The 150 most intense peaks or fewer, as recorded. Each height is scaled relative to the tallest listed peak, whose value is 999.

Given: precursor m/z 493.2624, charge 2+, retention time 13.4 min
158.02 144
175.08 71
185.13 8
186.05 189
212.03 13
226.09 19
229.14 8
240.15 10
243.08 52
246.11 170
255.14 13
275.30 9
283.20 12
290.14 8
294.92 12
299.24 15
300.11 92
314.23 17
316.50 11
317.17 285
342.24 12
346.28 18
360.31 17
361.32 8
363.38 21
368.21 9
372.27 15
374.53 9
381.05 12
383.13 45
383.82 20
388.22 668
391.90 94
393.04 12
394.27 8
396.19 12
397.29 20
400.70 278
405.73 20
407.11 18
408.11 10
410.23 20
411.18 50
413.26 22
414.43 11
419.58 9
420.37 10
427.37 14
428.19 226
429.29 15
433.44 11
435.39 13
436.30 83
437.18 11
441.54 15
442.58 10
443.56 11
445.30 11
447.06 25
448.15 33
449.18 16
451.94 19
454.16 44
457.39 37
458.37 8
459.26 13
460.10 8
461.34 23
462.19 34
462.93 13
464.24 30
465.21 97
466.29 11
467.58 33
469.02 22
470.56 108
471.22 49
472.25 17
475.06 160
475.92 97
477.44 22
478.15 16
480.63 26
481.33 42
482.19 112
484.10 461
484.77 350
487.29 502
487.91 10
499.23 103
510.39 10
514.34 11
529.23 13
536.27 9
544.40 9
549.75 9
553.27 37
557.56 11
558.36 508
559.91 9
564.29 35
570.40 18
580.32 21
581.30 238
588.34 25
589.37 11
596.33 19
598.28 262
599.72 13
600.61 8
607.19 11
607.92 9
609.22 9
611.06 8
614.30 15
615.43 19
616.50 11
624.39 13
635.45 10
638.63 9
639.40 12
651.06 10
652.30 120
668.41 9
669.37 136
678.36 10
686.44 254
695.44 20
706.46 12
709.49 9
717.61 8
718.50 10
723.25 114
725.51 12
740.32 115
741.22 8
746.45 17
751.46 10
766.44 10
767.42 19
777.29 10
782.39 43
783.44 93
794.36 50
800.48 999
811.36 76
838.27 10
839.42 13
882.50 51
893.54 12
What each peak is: 158.02: a2 or y1-17, 175.08: y1, 186.05: b2, 246.11: y2, 300.11: b3, 317.17: y3, 388.22: y4, 400.70: y8^2+, 410.23: b4-18, 411.18: b4-17, 428.19: b4, 429.29: b4 iso1, 436.30: y9^2+, 471.22: a5, 481.33: b5-18, 482.19: b5-17, 484.10: p-18^2+, 487.29: y5, 499.23: b5, 558.36: y6, 580.32: b6-18, 581.30: b6-17, 598.28: b6, 652.30: b7-17, 669.37: b7, 686.44: y7, 723.25: b8-17, 740.32: b8, 741.22: b8 iso1, 782.39: y8-18, 783.44: y8-17 or a9, 794.36: b9-17, 800.48: y8, 811.36: b9
Peptide call: (+57.02)-GANQAVAAAR
Assignment confidence: weak, 45%
Precursor neutral mass: 984.510 Da

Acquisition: Derived from Bacillus subtilis subsp. subtilis str. 168. The proteins were cleaved with trypsin. Fragmentation | CID. Fragment tolerance: 0.5 m/z.